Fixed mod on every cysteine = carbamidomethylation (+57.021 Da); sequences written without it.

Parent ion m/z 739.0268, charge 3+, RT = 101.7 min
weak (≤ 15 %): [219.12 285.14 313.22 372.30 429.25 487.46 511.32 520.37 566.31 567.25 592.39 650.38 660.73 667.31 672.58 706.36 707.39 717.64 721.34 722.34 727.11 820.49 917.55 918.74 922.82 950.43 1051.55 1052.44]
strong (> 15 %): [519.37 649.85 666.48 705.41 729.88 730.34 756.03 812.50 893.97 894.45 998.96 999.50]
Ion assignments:
219.12: b2
372.30: y9(3+)
429.25: b4
592.39: b5
649.85: y11(2+)
666.48: y17(3+)
705.41: b6
706.36: b6 iso1
707.39: y12(2+)
729.88: b13(2+)
756.03: y13(2+)
812.50: y14(2+)
893.97: y15(2+)
917.55: b8
950.43: y16(2+)
998.96: y17(2+)
Best hit: M[Oxidation]APIYLPDPSWGNHANIFR [high, 90%]
PTMs: oxidation on M1
Formula: C102H147N27O27S
Precursor mass error: -4.3 ppm
Bond coverage: 9 of 18
Source protein: Aspartate aminotransferase (AB1Y20_003355, A0AB34JDE6)
Protein's organism: Prymnesium parvum
Measured neutral mass: 2214.059 Da
Stretches of unproven order: M1-A2, P9-S10, W11-N13, H14-R19

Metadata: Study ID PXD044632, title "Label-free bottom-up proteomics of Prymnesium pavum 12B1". The sample material stems from Prymnesium parvum. Sample conditions: strain: 12B1; material: lyophilized cell pellet; extract: tryptic peptides (urea/SDS lysate). Cleaved with trypsin. The measurements used Orbitrap Fusion as the mass spectrometer and CID for fragmentation. The fragment scans are low resolution (about ±0.5 m/z).